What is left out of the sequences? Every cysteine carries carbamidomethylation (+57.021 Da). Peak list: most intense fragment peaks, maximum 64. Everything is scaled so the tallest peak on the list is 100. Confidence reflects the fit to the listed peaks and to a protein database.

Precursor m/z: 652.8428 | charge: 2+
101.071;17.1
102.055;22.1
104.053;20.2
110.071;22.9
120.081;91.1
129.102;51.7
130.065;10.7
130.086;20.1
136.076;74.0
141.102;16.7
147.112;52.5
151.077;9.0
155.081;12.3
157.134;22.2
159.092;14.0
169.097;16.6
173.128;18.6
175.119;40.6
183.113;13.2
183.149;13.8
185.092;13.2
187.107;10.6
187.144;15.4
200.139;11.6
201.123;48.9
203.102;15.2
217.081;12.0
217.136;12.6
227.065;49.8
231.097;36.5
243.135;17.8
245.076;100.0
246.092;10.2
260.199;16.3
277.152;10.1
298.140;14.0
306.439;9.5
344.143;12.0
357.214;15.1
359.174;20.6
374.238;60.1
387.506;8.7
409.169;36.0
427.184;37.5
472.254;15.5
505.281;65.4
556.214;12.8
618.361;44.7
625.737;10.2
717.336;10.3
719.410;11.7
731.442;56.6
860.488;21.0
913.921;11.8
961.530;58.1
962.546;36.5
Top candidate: EDVTEIIMNIK
Confidence in the match: 50%
Runners-up: EDVTEIIMNLK, probability 50%
Measured neutral mass: 1303.671 Da
Peak identities under the best match: a1 = 102.055, imm(M) = 104.053, y1-H2O = 129.102, y1-NH3 = 130.086, y1 = 147.112, internal VT-CO = 173.128, internal VT-H2O = 183.113, internal VT = 201.123, internal TE-CO = 203.102, a2 = 217.081, b2-H2O = 227.065, internal TE = 231.097, internal EI = 243.135, b2 = 245.076, y2 = 260.199, b3 = 344.143, y3-NH3 = 357.214, internal IMN = 359.174, y3 = 374.238, b4-H2O = 427.184, internal IIMN = 472.254, y4 = 505.281, b5-H2O = 556.214, y5 = 618.361, y6 = 731.442, y7 = 860.488, y8 = 961.530

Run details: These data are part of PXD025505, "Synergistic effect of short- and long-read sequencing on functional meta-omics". Sample conditions: organism: human gut metagenome; material: feces; clinical group: healthy; extract: protein fraction from sequential DNA/RNA/protein extraction, in-gel tryptic digest. Proteins were subjected to digestion with trypsin. Instrument used: Q Exactive HF.